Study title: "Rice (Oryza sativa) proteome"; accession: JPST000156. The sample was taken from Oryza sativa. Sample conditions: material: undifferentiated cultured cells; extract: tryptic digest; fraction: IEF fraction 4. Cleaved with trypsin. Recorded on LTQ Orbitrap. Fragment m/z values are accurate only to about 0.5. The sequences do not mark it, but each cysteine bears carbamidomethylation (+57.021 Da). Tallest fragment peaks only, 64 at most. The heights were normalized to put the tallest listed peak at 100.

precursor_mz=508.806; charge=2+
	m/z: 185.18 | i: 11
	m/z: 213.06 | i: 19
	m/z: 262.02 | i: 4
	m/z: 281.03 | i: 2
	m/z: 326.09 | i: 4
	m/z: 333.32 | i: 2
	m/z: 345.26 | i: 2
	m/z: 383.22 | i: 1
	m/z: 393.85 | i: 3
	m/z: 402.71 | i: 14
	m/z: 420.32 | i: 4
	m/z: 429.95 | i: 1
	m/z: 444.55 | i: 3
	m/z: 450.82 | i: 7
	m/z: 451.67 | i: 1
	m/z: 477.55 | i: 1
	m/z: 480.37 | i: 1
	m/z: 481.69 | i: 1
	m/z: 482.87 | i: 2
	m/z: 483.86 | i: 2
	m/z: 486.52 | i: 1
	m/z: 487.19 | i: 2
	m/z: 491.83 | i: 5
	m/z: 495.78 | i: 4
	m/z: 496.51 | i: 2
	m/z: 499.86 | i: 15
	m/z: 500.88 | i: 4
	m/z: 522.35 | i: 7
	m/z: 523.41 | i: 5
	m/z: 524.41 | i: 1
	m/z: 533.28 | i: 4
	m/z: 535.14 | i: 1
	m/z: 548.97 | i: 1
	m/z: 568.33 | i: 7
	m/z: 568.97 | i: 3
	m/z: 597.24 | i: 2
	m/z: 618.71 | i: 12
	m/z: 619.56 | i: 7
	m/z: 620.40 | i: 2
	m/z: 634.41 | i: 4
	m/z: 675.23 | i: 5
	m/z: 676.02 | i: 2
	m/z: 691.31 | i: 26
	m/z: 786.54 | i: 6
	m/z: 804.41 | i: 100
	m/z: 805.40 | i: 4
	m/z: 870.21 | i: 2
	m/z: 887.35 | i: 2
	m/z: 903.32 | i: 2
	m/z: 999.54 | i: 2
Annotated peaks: 262.02 y2, 420.32 y4, 533.28 y5, 634.41 y6, 691.31 y7, 804.41 y8, 402.71 y8^2, 213.06 b2, 326.09 b3, 597.24 b6, 786.54 y8-H2O, 185.18 a2, 499.86 precursor-H2O^2, 805.40 y8 iso1
ID: LVIGTLSADK
Probability: 99%
Chemical formula: C45H81N11O15
Bond coverage: 6 of 9
Neutral mass: 1015.597 Da
Residues the ladder does not order: L1-V2, S7-A8, D9-K10